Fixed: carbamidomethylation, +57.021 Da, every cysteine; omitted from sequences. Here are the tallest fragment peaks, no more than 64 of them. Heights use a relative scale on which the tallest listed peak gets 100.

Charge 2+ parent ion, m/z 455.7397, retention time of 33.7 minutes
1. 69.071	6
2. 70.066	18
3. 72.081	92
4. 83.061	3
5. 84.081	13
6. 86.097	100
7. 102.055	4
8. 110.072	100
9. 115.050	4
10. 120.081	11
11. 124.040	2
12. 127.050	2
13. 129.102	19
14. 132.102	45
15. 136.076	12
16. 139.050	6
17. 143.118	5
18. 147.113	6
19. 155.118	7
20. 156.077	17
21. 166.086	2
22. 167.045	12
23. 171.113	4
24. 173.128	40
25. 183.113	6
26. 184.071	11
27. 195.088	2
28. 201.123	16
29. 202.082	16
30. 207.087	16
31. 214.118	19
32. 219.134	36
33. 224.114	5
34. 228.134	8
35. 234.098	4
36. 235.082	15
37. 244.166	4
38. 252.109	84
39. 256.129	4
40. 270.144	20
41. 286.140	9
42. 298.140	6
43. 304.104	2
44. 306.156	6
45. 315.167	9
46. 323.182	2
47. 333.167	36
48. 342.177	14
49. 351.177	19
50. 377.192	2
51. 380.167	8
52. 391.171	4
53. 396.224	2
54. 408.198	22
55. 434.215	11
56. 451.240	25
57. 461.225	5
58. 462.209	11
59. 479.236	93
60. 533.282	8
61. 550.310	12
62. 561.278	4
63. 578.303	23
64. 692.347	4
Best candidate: HNVGAVNSI
Confidence: 99%
Explained intensity: 74%; Cleavages seen: 7 of 8; From protein: Threonine synthase (THR4, P16120); Organism: Saccharomyces cerevisiae; Neutral mass: 909.465 Da; Order not shown by the fragments: H1-N2
Fragment annotation:
72.081 imm V
86.097 imm L/I
110.072 imm H
132.102 y1
143.118 AV-CO internal
171.113 AV internal
184.071 NS-H2O internal
201.123 y2-H2O
202.082 NS internal
214.118 NV internal
219.134 y2
224.114 a2
228.134 VGA internal
234.098 b2-H2O
235.082 b2-NH3
252.109 b2
315.167 y3-H2O
323.182 a3
333.167 b3-H2O
342.177 NVGA internal
351.177 b3
391.171 b4-NH3
408.198 b4
451.240 a5
461.225 b5-H2O
462.209 b5-NH3
479.236 b5
550.310 a6
561.278 b6-NH3
578.303 b6
692.347 b7

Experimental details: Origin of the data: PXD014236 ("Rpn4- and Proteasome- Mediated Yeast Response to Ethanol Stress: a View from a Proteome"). Species: Saccharomyces cerevisiae. Proteins were cut into peptides with trypsin. Acquired on Q Exactive HF.